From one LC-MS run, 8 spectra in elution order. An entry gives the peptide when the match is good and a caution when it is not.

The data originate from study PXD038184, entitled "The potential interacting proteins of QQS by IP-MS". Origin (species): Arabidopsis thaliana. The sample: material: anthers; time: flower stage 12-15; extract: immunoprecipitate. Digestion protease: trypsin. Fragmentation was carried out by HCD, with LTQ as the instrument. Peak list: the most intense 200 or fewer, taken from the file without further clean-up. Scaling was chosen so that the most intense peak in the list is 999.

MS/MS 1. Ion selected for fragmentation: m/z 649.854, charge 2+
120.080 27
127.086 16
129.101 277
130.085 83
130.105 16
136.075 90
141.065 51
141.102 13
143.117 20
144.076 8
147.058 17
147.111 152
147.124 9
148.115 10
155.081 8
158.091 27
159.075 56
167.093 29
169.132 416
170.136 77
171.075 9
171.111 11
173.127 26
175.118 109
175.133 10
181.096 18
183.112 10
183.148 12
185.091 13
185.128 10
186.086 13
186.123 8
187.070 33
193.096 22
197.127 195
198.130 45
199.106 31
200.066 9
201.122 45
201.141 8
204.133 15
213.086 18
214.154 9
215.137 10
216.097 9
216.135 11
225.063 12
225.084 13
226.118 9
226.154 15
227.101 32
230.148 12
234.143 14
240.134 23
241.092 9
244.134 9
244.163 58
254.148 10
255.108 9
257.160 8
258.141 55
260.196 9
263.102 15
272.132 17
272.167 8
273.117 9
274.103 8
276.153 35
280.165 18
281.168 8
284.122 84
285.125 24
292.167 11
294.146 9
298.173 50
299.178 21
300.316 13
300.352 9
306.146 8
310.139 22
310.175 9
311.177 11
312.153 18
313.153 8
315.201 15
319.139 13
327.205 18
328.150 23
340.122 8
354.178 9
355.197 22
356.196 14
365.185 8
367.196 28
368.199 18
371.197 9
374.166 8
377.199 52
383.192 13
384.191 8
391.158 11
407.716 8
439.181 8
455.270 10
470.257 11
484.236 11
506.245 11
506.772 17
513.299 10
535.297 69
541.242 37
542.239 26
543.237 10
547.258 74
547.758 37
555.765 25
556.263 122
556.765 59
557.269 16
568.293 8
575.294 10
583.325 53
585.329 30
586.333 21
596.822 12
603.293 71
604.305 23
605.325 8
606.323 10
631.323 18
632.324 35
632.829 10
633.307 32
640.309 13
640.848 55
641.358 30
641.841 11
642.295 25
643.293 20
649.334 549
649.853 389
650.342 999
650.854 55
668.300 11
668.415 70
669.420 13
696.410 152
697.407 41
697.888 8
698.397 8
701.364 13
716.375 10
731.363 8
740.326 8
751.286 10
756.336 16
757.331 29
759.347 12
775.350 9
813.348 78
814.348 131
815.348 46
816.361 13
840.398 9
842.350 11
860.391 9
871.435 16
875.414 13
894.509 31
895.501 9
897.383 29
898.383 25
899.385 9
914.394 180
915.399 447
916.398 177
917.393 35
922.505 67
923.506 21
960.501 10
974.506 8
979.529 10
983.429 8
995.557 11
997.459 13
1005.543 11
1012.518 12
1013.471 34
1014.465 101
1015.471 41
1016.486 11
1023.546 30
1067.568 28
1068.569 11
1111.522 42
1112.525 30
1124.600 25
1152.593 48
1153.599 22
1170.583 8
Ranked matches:
1. [Carbamidomethyl]-RLQQLPETEK (60%)
2. none of these (40%)
Labelled peaks: 129.101 y1-H2O | 130.085 y1-NH3 | 130.105 y1-H2O 13C | 147.111 y1 | 148.115 y1 13C | 258.141 y2-H2O | 276.153 y2 | 377.199 y3 | 455.270 b3 | 506.245 y4 | 568.293 b9-NH3^2 | 583.325 b4 | 603.293 y5 | 640.848 precursor-H2O^2 | 649.853 precursor^2 | 668.415 a5 | 669.420 a5 13C | 696.410 b5 | 697.407 b5 13C | 716.375 y6 | 894.509 a7 | 922.505 b7 | 923.506 b7 13C | 995.557 a8 | 1005.543 b8-H2O | 1023.546 b8 | 1067.568 y9-H2O | 1068.569 y9-H2O 13C | 1124.600 a9 | 1152.593 b9 | 1153.599 b9 13C

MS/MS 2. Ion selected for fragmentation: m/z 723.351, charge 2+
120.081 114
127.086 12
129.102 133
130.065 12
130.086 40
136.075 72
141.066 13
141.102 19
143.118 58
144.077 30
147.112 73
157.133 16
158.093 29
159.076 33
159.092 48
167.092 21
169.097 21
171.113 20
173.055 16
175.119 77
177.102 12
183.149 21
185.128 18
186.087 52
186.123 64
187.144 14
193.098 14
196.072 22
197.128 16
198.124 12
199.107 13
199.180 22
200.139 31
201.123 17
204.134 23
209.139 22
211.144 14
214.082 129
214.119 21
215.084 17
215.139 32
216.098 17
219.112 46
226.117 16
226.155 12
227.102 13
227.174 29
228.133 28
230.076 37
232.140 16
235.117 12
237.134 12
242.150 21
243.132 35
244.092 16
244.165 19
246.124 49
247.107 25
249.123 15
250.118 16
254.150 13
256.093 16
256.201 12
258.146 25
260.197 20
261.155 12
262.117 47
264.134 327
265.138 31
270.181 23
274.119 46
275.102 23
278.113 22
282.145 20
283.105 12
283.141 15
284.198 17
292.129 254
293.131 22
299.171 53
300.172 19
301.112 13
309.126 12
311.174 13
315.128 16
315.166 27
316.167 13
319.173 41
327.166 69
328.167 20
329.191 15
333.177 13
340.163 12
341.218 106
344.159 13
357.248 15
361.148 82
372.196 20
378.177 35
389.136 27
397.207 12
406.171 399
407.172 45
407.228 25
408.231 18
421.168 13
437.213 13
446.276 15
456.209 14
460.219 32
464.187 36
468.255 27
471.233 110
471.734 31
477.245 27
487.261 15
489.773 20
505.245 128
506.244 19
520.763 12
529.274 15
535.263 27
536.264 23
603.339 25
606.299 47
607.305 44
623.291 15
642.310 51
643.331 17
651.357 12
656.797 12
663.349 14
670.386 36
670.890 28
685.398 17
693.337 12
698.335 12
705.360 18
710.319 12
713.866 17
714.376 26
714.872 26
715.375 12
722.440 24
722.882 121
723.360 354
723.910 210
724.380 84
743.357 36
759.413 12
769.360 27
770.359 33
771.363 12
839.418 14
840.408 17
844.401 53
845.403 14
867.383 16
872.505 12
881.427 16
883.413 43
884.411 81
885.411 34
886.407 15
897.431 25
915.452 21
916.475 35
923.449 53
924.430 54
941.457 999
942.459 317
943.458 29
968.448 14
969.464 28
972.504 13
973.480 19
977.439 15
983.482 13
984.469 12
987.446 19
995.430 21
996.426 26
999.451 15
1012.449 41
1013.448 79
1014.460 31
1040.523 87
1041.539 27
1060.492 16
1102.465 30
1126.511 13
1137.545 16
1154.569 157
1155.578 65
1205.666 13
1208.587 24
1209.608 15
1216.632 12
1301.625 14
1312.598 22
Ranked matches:
1. [Carbamidomethyl]-SFNVPTTHWSGR (75%)
2. none of these (25%)
Labelled peaks: 120.081 immonium F | 158.093 y1-NH3 | 159.092 immonium W | 171.113 internal PT-CO | 175.119 y1 | 186.123 internal NV-CO | 197.128 internal VP | 199.107 internal PT | 214.119 internal NV | 232.140 y2 | 262.117 internal FN | 264.134 a2 | 265.138 a2 13C | 274.119 b2-H2O | 292.129 b2 | 293.131 b2 13C | 319.173 y3 | 340.163 internal TTH | 378.177 a3 | 406.171 b3 | 407.172 b3 13C | 437.213 internal PTTH | 471.233 b8^2 | 471.734 b8^2 13C | 477.245 a4 | 505.245 b4 | 506.244 b4 13C | 520.763 y9^2 | 623.291 internal PTTHW | 642.310 y5 | 743.357 y6 | 844.401 y7 | 845.403 y7 13C | 924.430 b8-NH3 | 1040.523 y9 | 1137.545 y10-NH3 | 1154.569 y10 | 1155.578 y10 13C | 1301.625 y11

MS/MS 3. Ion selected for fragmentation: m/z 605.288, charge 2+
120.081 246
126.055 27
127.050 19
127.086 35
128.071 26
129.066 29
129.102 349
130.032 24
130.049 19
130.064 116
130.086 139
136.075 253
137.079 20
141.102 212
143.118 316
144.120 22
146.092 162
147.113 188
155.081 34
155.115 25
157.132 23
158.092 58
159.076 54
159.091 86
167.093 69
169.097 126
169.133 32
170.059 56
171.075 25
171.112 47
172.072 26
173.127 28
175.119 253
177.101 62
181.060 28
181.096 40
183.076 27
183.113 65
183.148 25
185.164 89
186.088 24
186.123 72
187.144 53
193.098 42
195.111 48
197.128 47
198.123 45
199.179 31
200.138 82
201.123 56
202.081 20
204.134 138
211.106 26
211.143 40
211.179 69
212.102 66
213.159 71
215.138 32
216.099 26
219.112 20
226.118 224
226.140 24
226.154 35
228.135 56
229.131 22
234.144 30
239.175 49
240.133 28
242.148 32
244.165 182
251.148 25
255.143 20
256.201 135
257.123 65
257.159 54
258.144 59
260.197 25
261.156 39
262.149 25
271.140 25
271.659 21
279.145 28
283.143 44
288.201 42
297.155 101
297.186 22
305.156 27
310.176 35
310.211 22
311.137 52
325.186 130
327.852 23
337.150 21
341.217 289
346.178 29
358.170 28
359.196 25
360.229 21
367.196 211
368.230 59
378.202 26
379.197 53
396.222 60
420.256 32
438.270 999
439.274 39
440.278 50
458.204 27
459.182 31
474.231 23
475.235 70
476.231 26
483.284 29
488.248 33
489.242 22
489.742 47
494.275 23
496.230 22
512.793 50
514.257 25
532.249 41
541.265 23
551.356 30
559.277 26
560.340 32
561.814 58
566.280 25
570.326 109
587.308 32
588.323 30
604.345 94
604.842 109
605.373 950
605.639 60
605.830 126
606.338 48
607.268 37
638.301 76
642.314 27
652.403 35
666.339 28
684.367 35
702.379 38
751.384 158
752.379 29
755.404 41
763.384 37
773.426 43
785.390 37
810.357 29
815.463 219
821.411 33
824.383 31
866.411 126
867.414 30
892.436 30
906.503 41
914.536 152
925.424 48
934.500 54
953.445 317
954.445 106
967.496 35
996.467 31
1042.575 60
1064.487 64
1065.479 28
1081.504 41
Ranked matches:
1. [Carbamidomethyl]-AQSDLYNWR (90%)
Labelled peaks: 129.066 b1 | 136.075 immonium Y | 137.079 immonium Y 13C | 158.092 y1-NH3 | 159.091 immonium W | 175.119 y1 | 229.131 a2 | 257.123 b2 | 311.137 y4-NH3^2 | 459.182 b4 | 475.235 y3 | 532.249 y8-H2O^2 | 638.301 y4 | 751.384 y5 | 866.411 y6 | 867.414 y6 13C | 953.445 y7 | 954.445 y7 13C | 1064.487 y8-NH3 | 1081.504 y8

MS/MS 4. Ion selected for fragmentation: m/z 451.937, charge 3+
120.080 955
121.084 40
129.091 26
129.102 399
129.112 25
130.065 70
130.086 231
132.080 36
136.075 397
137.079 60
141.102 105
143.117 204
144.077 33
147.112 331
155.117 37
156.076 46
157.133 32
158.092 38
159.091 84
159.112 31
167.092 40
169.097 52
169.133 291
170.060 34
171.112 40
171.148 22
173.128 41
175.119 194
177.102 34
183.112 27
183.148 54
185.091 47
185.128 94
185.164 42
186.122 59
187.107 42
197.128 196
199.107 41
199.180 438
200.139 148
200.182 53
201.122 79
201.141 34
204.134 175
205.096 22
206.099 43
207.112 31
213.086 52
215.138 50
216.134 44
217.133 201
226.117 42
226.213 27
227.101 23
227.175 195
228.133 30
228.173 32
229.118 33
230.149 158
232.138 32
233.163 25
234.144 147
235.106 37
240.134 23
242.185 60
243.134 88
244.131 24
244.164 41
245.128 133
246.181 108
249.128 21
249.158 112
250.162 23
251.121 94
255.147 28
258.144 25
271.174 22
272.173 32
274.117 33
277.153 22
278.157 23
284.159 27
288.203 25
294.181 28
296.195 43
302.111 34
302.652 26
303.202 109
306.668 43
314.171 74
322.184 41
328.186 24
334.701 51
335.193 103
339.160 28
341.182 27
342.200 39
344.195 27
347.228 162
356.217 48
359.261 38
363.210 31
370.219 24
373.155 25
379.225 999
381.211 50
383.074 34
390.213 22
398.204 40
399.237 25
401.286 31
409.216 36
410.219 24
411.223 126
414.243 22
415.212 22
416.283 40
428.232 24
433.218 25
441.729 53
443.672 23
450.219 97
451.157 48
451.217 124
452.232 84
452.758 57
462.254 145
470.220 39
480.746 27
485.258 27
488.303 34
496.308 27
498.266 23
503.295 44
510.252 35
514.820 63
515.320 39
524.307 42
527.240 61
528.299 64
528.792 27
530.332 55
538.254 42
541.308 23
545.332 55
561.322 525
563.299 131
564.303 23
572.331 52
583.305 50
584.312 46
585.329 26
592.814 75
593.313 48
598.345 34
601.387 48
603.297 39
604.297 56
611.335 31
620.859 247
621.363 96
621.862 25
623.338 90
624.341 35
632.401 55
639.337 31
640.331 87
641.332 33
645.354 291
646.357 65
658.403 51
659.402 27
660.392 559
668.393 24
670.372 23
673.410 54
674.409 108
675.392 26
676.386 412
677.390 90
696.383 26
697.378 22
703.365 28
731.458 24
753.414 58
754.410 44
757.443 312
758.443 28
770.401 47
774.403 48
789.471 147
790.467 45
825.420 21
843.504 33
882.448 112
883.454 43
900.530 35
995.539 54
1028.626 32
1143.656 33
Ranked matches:
1. IPDKEILE[Carbamidomethyl]IVK (20%)
2. IPDKE[Carbamidomethyl]ILEIVK (15%)
3. none of these (65%)
Too few site-determining ions to place the modification firmly.
Labelled peaks under the best match: 129.102 y1-H2O | 130.086 y1-NH3 | 147.112 y1 | 183.148 a2 | 246.181 y2 | 359.261 y3 | 414.243 y10^3 | 498.266 b8^2 | 514.820 y8^2 | 515.320 y8^2 13C | 528.299 y4-NH3 | 545.332 y4 | 572.331 y9^2 | 583.305 b5 | 620.859 y10^2 | 621.363 y10^2 13C | 621.862 y10^2 13C2 | 658.403 y5 | 659.402 y5 13C | 668.393 a6 | 696.383 b6 | 900.530 y7 | 995.539 b8 | 1028.626 y8 | 1143.656 y9

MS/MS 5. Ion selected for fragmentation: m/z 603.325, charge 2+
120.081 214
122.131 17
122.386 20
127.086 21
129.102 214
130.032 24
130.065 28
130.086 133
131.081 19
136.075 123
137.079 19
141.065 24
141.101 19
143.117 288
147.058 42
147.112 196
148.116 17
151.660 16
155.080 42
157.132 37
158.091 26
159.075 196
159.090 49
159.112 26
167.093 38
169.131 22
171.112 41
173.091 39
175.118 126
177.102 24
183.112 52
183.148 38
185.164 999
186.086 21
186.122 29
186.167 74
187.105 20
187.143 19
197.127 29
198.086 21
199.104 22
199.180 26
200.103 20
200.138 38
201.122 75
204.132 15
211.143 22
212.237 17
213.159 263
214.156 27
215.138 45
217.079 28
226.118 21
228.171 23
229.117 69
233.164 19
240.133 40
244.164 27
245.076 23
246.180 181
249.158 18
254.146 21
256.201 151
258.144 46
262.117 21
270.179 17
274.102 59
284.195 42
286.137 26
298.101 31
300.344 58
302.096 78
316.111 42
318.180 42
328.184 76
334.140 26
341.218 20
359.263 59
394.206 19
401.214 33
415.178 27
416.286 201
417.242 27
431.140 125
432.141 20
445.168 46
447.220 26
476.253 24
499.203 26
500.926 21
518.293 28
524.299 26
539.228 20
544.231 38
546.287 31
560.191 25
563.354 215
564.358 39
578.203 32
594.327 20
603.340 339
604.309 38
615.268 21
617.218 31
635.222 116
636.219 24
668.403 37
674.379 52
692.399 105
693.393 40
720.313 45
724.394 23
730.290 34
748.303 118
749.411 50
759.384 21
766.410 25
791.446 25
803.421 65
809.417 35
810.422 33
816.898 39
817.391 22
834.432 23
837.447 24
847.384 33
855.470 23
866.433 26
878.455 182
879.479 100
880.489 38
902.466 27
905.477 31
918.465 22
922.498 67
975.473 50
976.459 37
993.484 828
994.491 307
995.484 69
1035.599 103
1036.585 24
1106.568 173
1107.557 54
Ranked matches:
1. VLDE[Carbamidomethyl]EFGIVK (60%)
2. VLDEE[Carbamidomethyl]FGIVK (15%)
3. none of these (25%)
Too few site-determining ions to place the modification firmly.
Labelled peaks under the best match: 120.081 immonium F | 129.102 y1-H2O | 130.086 y1-NH3 | 143.117 internal GI-CO | 147.112 y1 | 148.116 y1 13C | 171.112 internal GI | 185.164 a2 | 186.167 a2 13C | 201.122 internal LD-CO | 213.159 b2 | 228.171 y2-H2O | 229.117 internal LD | 246.180 y2 | 270.179 internal GIV | 274.102 internal DE[Carbamidomethyl]-CO | 298.101 internal E[Carbamidomethyl]E-H2O | 302.096 internal DE[Carbamidomethyl] | 316.111 internal E[Carbamidomethyl]E | 318.180 internal FGI | 328.184 b3 | 334.140 internal EFG | 359.263 y3 | 415.178 internal LDE[Carbamidomethyl] | 416.286 y4 | 431.140 internal DE[Carbamidomethyl]E | 432.141 internal DE[Carbamidomethyl]E 13C | 447.220 internal EFGI | 563.354 y5 | 564.358 y5 13C | 578.203 internal DE[Carbamidomethyl]EF | 674.379 y6-H2O | 692.399 y6 | 847.384 b7 | 878.455 y7 | 975.473 y8-H2O | 976.459 y8-NH3 | 993.484 y8 | 994.491 y8 13C | 1106.568 y9

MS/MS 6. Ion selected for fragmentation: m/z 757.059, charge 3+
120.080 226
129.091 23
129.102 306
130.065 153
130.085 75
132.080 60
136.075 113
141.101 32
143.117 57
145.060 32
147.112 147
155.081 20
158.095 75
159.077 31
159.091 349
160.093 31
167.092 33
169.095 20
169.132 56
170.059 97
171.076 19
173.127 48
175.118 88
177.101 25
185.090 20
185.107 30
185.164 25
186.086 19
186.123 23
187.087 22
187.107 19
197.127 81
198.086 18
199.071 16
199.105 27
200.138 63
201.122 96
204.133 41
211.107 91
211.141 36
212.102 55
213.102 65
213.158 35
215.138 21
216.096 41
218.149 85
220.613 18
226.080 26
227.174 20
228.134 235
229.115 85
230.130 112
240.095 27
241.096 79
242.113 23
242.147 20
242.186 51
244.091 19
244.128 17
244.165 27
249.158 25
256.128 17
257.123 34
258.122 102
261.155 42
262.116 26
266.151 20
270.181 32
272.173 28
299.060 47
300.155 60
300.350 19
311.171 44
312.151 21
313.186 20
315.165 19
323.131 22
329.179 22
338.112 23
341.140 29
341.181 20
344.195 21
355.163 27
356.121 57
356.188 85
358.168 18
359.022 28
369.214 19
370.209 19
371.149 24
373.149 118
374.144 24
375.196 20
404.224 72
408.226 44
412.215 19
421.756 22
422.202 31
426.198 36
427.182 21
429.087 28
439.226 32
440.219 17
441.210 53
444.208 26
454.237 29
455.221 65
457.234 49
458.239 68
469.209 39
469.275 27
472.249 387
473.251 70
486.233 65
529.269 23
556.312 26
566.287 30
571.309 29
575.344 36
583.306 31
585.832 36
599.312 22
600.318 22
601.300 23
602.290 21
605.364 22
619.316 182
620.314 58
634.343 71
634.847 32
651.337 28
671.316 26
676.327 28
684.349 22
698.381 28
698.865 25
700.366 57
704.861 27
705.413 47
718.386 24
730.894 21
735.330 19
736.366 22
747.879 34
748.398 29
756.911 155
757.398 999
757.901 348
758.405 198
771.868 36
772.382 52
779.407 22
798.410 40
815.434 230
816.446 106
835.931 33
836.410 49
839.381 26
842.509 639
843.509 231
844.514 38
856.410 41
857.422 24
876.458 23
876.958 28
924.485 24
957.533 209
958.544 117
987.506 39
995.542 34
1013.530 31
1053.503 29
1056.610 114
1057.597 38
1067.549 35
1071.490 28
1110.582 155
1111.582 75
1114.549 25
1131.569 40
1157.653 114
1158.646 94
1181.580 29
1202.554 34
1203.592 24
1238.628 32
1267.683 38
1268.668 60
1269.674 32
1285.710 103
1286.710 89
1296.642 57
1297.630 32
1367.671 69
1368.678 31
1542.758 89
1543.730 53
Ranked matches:
1. WADIIKPGSVNTD[Carbamidomethyl]PVFPNNK (65%)
2. none of these (35%)
Labelled peaks: 120.080 immonium F | 129.102 y1-H2O | 130.085 y1-NH3 | 147.112 y1 | 159.091 immonium W | 160.093 immonium W 13C | 230.130 a2 | 242.113 internal PGS | 244.128 y2-NH3 | 258.122 b2 | 261.155 y2 | 300.155 internal ADI | 315.165 internal VNT | 341.181 internal PGSV | 344.195 internal PVF | 358.168 y3-NH3 | 370.209 internal KPGS | 373.149 b3 | 375.196 y3 | 404.224 b7-NH3^2 | 408.226 y7^2 | 454.237 y4-H2O | 455.221 y4-NH3 | 458.239 a4 | 472.249 y4 | 473.251 y4 13C | 486.233 b4 | 599.312 b5 | 602.290 y5-NH3 | 619.316 y5 | 620.314 y5 13C | 651.337 y11^2 | 718.386 y6 | 771.868 y14^2 | 798.410 y7-NH3 | 815.434 y7 | 835.931 y15^2 | 987.506 y8 | 1053.503 b19-NH3^2 | 1071.490 y9-NH3 | 1202.554 y10 | 1542.758 y14

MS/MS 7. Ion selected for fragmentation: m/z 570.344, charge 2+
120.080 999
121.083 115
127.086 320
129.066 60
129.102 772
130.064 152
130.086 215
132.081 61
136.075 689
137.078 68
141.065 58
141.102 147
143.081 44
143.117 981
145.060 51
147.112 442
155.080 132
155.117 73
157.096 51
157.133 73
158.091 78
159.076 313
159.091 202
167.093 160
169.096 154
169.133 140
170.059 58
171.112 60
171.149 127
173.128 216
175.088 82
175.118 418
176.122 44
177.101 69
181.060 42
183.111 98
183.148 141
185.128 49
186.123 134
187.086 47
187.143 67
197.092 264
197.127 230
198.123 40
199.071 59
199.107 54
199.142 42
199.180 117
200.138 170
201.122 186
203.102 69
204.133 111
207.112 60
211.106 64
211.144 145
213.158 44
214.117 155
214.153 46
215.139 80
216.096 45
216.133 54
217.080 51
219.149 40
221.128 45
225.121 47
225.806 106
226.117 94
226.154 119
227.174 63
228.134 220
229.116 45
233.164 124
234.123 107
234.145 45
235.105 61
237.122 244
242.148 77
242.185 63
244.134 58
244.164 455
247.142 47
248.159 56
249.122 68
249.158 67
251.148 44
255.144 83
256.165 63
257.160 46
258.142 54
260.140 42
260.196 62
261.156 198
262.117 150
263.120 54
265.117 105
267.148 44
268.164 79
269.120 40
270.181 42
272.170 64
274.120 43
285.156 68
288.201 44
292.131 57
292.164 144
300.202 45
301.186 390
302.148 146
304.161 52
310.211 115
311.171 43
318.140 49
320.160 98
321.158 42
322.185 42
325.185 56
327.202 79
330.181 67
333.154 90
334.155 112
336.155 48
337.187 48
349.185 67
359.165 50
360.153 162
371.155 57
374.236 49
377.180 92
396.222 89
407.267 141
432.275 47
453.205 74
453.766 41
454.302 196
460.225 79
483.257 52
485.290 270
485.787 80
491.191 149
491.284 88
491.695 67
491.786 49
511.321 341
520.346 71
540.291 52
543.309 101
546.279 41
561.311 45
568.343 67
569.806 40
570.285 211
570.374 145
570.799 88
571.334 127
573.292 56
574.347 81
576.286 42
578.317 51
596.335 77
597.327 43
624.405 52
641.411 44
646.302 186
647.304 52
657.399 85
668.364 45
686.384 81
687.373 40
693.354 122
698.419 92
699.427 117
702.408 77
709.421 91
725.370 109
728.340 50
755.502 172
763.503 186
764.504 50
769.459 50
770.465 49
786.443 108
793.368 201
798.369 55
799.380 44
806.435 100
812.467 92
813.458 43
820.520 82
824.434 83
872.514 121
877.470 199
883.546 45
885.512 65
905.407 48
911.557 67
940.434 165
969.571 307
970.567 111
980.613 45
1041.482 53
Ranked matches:
1. [Carbamidomethyl]-IPGIQSLINK (65%)
2. none of these (35%)
Labelled peaks: 129.102 y1-H2O | 130.086 y1-NH3 | 143.117 a1 | 147.112 y1 | 171.112 b1 | 261.156 y2 | 268.164 b2 | 325.185 b3 | 374.236 y3 | 485.290 y9^2 | 485.787 y9^2 13C | 574.347 y5 | 702.408 y6 | 872.514 y8 | 969.571 y9 | 970.567 y9 13C

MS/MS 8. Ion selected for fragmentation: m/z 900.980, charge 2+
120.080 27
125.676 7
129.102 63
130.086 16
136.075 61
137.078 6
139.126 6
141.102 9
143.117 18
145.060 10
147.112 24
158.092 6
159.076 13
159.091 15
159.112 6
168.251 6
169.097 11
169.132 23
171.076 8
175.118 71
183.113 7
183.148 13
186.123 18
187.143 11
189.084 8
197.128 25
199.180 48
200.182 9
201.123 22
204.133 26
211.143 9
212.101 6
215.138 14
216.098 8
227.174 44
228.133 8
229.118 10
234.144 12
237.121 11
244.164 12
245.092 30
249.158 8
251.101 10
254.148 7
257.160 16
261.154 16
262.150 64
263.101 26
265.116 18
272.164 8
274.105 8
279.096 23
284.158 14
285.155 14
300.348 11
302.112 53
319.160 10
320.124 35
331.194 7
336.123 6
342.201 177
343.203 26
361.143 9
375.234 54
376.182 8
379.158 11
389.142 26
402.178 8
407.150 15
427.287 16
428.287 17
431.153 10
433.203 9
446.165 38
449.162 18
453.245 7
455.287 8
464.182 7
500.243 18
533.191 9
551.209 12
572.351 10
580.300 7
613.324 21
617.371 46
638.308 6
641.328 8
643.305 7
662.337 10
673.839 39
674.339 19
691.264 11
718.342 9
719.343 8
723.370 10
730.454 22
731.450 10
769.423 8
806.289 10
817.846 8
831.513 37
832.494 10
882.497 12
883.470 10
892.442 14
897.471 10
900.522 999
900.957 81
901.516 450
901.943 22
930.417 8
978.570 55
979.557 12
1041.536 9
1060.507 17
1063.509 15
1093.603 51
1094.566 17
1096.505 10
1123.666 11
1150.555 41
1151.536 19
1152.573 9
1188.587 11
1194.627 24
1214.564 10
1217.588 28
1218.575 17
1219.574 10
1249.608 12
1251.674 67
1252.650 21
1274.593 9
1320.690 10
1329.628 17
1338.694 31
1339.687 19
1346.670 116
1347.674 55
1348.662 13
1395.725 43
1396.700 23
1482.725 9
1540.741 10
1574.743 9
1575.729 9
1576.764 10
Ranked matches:
1. LIDIPVSNC[Propionamide]LNSNISK (70%)
2. none of these (30%)
Labelled peaks: 129.102 y1-H2O | 130.086 y1-NH3 | 147.112 y1 | 199.180 a2 | 200.182 a2 13C | 227.174 b2 | 234.144 y2 | 284.158 internal PVS | 342.201 b3 | 343.203 b3 13C | 402.178 internal NC[Propionamide]L | 427.287 a4 | 455.287 b4 | 662.337 y6 | 673.839 y12^2 | 674.339 y12^2 13C | 1063.509 y9 | 1150.555 y10 | 1249.608 y11 | 1329.628 y12-NH3 | 1346.670 y12 | 1347.674 y12 13C